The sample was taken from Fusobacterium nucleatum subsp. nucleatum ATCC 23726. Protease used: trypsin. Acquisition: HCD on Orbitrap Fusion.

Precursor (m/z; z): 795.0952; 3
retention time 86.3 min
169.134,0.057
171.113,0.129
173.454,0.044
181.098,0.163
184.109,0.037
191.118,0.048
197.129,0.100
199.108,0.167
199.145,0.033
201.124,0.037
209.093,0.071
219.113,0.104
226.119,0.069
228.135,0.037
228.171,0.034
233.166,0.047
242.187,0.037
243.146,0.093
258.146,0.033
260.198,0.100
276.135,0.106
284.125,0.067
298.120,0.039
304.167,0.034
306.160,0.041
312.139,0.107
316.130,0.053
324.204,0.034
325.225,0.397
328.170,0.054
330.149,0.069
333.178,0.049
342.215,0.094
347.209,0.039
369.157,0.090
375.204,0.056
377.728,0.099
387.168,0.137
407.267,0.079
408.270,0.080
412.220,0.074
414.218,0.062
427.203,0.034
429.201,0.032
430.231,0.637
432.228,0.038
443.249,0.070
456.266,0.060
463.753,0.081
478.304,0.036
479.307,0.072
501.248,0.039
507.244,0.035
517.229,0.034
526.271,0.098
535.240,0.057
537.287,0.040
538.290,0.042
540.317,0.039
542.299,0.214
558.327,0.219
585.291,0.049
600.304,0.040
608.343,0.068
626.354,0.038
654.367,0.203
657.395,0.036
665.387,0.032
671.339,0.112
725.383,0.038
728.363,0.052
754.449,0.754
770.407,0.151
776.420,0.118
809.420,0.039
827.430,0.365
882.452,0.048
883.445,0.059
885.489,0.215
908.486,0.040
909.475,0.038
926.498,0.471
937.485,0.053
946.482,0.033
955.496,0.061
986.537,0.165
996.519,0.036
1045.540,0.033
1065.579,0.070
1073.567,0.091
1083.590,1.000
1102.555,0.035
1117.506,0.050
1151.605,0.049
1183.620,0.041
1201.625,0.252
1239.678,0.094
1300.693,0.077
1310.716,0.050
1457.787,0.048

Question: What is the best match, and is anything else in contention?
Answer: NKVEEAVGVFAGVPTMPVKPGEK [very strong, 99%]

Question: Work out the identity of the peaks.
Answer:
m/z 333.178: y3
m/z 430.231: y4
m/z 558.327: y5
m/z 657.395: y6
m/z 754.449: y7
m/z 377.728: y7²⁺
m/z 885.489: y8
m/z 443.249: y8²⁺
m/z 986.537: y9
m/z 1083.590: y10
m/z 542.299: y10²⁺
m/z 1239.678: y12
m/z 1310.716: y13
m/z 1457.787: y14
m/z 243.146: b2
m/z 342.215: b3
m/z 600.304: b5
m/z 671.339: b6
m/z 770.407: b7
m/z 827.430: b8
m/z 414.218: b8²⁺
m/z 926.498: b9
m/z 463.753: b9²⁺
m/z 1073.567: b10
m/z 537.287: b10²⁺
m/z 1201.625: b12
m/z 1300.693: b13
m/z 258.146: y2-H2O
m/z 412.220: y4-H2O
m/z 540.317: y5-H2O
m/z 1065.579: y10-H2O
m/z 226.119: b2-NH3
m/z 324.204: b3-H2O
m/z 809.420: b8-H2O
m/z 908.486: b9-H2O
m/z 909.475: b9-NH3
m/z 1183.620: b12-H2O
m/z 169.134: VP-CO internal
m/z 171.113: AV internal
m/z 181.098: PT-H2O internal
m/z 191.118: FA-CO internal
m/z 197.129: VP internal
m/z 199.108: PT internal
m/z 219.113: FA internal
m/z 228.135: AVG internal
m/z 228.171: KV internal
m/z 276.135: FAG internal
m/z 284.125: PGE internal
m/z 304.167: GVF internal
m/z 312.139: PTM-H2O internal
m/z 325.225: PVK internal
m/z 328.170: MPV internal
m/z 330.149: PTM internal
m/z 375.204: GVFA internal
m/z 427.203: PTMP internal
m/z 429.201: VEEA internal
m/z 456.266: MPVK internal
m/z 526.271: PTMPV internal
m/z 608.343: PVKPGE internal
m/z 654.367: PTMPVK internal

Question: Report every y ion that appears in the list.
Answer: y3, y4, y5, y6, y7, y8, y9, y10, y12, y13 and y14.

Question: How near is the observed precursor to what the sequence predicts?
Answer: Calculated m/z 795.0945 implies an error of +0.9 ppm.

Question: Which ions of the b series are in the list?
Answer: b2, b3, b5, b6, b7, b8, b9, b10, b12 and b13.